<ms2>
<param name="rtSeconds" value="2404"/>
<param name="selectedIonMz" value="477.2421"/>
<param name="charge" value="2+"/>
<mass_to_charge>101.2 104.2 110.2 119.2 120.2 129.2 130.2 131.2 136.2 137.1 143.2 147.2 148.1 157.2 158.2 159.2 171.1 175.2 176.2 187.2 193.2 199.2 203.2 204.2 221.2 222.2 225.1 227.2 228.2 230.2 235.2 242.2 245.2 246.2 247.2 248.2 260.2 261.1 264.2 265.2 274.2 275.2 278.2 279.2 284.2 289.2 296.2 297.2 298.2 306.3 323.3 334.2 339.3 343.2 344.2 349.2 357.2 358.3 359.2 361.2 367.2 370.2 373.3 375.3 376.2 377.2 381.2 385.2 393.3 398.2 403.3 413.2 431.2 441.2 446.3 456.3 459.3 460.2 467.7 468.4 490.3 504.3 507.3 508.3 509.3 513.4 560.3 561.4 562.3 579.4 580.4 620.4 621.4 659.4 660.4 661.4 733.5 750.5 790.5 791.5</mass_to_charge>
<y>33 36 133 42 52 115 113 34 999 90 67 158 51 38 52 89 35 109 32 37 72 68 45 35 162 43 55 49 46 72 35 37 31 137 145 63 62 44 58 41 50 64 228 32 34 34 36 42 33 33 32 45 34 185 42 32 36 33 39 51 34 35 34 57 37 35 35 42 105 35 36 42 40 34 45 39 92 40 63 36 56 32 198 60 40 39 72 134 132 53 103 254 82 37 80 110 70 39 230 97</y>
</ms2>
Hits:
  YGIINDMK, 0.99
Chemical formula: C42H68N10O13S
Precursor mass error: +0.9 ppm
Share of listed intensity explained: 30%
Bond coverage: 7 of 7
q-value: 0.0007
Precursor neutral mass: 952.470 Da
Stretches of unproven order: none
Assignments: 147.2 is y1 | 278.2 is y2 | 393.3 is y3 | 507.3 is y4 | 620.4 is y5 | 733.5 is y6 | 790.5 is y7 | 221.2 is b2 | 334.2 is b3 | 561.4 is b5 | 129.2 is y1-H2O | 260.2 is y2-H2O | 490.3 is y4-NH3 | 203.2 is b2-H2O | 659.4 is b6-NH3 | 193.2 is a2 | 306.3 is a3 | 104.2 is imm M | 508.3 is y4 isotope | 621.4 is y5 isotope | 791.5 is y7 isotope

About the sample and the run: The sample was taken from Trypanosoma brucei. Recorded for this sample: strain: procyclic form 29-13; material: mitochondrial extract; extract: streptavidin pulldown of biotinylated proteins; genotype: RESC6-TurboID, RESC14 RNAi. The protein sample was treated with trypsin for digestion. The instrument in this experiment was Orbitrap Fusion Lumos; ions were fragmented by HCD. Low-resolution MS/MS; allow 0.5 m/z on fragment masses.